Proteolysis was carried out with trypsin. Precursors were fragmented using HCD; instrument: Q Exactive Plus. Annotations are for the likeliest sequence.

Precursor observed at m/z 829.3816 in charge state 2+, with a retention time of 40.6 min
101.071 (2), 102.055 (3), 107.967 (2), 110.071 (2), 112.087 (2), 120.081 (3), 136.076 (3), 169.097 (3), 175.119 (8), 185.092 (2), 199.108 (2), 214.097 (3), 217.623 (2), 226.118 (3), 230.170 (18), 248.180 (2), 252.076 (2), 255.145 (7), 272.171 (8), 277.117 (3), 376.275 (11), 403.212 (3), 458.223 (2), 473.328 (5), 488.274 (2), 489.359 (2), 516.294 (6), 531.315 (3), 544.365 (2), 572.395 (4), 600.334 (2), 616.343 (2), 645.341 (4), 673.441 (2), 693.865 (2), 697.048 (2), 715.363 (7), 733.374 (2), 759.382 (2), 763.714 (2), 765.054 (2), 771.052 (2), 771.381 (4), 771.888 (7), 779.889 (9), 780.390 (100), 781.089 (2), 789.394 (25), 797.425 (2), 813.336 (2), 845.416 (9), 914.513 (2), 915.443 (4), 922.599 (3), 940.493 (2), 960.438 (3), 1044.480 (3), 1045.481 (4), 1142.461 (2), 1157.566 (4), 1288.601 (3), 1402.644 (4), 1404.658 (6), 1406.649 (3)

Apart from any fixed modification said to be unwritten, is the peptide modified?
Yep: acetylation on the N-terminus, a TMT 6/10/11-plex tag on K2 and phosphorylation on S3.

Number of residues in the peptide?
11 amino acid residues.

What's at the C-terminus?
It is arginine (R).

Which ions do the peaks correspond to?
102.055 (imm E), 112.087 (imm R-17), 175.119 (y1), 230.170 (cleaved tag), 255.145 (y2-17), 272.171 (y2), 403.212 (y3), 458.223 (b6-98^2), 516.294 (y4), 531.315 (b2), 600.334 (b3-98), 645.341 (y5), 693.865 (y10-98^2), 715.363 (b4-98), 780.390 (parent-98^2), 813.336 (b4), 845.416 (y7), 915.443 (b6-98), 960.438 (y8), 1044.480 (b7-98), 1045.481 (b7-98 isotope), 1142.461 (b7), 1157.566 (b8-98), 1288.601 (b9-98)

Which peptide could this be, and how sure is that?
1. [Acetyl]-MK[TMT6plex]S[Phospho]DAEELMPR | 0.99

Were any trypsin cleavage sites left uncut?
The peptide has 1, after K2.

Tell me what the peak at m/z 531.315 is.
m/z 531.315 is due to b2, that is, the first 2 residues (MK), charge 1+.

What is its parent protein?
Gem-associated protein 2 (gemin2, A0A8M1N4X7), residues 1 to 11.